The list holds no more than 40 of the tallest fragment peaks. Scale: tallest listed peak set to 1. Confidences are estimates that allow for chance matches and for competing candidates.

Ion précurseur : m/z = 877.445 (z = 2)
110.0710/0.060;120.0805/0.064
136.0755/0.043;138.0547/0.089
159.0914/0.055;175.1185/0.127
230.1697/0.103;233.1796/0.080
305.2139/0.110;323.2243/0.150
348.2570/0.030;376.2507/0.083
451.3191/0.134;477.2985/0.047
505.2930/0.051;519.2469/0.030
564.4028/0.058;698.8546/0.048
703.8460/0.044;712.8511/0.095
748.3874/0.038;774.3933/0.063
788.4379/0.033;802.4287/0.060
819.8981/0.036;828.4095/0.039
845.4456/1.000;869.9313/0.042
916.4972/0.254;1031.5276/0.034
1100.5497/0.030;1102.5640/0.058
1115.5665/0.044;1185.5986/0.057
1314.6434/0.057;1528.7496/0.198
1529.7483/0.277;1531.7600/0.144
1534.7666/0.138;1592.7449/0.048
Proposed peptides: {"(tmtpro)-AEM(ox)ADQAAAWLTR": "99%"}
Share of listed intensity explained: 51%
Protein's organism: Homo sapiens
Annotated peaks: 159.09 Imm-W, 175.12 y1, 305.21 tag ion, 348.26 a1, 376.25 b1, 477.30 a2, 505.29 b2, 774.39 b5-CH4SO, 788.44 y7, 845.45 prec-CH4SO++, 916.50 y8, 1031.53 y9, 1102.56 y10, 1115.57 b9-CH4SO, 1185.60 y11-CH4SO, 1314.64 y12-CH4SO

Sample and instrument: The origin of the sample is Homo sapiens. Digested with trypsin. Which instrument and fragmentation? Orbitrap Exploris 480 and HCD.